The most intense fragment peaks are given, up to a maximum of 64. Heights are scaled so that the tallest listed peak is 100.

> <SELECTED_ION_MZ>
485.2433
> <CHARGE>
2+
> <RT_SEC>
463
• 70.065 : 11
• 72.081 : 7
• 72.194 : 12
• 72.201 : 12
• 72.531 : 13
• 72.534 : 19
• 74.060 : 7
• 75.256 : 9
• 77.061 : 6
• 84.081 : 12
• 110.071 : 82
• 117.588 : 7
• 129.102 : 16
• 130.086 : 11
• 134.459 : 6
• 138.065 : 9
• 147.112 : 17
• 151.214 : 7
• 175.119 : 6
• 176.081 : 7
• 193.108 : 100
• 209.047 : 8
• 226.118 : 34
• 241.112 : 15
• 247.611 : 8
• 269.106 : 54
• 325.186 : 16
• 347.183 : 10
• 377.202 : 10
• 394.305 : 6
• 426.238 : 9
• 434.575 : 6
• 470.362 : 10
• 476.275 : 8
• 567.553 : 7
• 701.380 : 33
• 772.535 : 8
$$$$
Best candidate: HMPQVTEK
Probability: 0.99
Alternatives: none
Modified residues: none
Precursor error: -3.0 ppm
Share of listed intensity explained: 55%
Protein match: Corrinoid adenosyltransferase (yvqK, A0A0K2GBC6)
Residues: 92-99
Organism: Nitrospira moscoviensis
What each peak is: 70.07 -> Imm-P, 72.08 -> Imm-V, 74.06 -> Imm-T, 84.08 -> Imm-K-NH3, 110.07 -> Imm-H, 129.10 -> y1-H2O, 130.09 -> y1-NH3, 147.11 -> y1, 226.12 -> internal PQ, 241.11 -> a2, 247.61 -> b4++, 269.11 -> b2, 325.19 -> internal PQV, 377.20 -> y3, 476.28 -> y4, 701.38 -> y6

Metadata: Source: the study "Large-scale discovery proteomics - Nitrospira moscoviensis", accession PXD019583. This sample is of Nitrospira moscoviensis origin. The proteins underwent trypsin digestion. The instrument in this experiment was Q Exactive.